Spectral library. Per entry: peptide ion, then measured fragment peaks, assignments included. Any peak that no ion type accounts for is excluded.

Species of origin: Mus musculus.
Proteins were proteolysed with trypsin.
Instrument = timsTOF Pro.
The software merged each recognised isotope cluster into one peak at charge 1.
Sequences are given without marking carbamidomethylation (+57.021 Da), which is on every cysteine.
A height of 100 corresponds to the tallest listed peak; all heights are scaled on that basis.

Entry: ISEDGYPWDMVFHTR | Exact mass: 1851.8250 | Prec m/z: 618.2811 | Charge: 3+
m/z|Relative intensity|Ion
1188.561|100|y9
560.292|22|y4
905.432|19|y7
659.358|17|y5
1091.505|14|y8
1523.679|13|y12
790.410|7|y6
1170.548|7|y9-H2O
870.377|6|y14++
413.224|5|y3
389.128|4|int(SEDG)
826.855|3|y13++
530.202|3|int(PWDM)
399.164|3|int(PWD)
537.746|2|y8-NH3++
284.138|2|int(PW)
612.289|2|prec-H2O+++
704.822|2|y11++
676.316|1|y10++
Probability correct: 0.99

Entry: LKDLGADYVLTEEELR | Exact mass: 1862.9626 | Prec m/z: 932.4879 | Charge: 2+
m/z|Relative intensity|Ion
1863.968|100|prec
889.455|9|y7
876.435|8|b8
357.207|6|b3
713.387|6|b7
598.360|3|b6
1394.657|3|y12
470.295|3|b4
776.378|3|y6
988.530|2|y8
1151.587|2|y9
675.323|2|y5
414.231|2|int(KDLG)
1266.616|2|y10
339.195|2|b3-H2O
848.443|1|a8
Probability correct: 0.99

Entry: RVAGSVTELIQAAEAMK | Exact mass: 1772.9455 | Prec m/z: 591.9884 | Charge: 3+
m/z|Relative intensity|Ion
913.511|100|b9
861.447|76|y8
800.422|74|b8
620.302|46|y6
731.341|34|y7-NH3
748.367|31|y7
653.365|31|b7-H2O
570.335|28|b6
782.418|26|b8-H2O
751.376|13|y15-NH3++
336.194|12|b7++
730.362|11|y7-H2O
349.186|11|y3
671.383|11|b7
1026.596|11|b10
549.275|9|y5
471.266|8|b5
543.287|8|y10-H2O++
355.235|7|int(LIQ)
478.228|7|y4
457.266|6|b9++
Probability correct: 0.99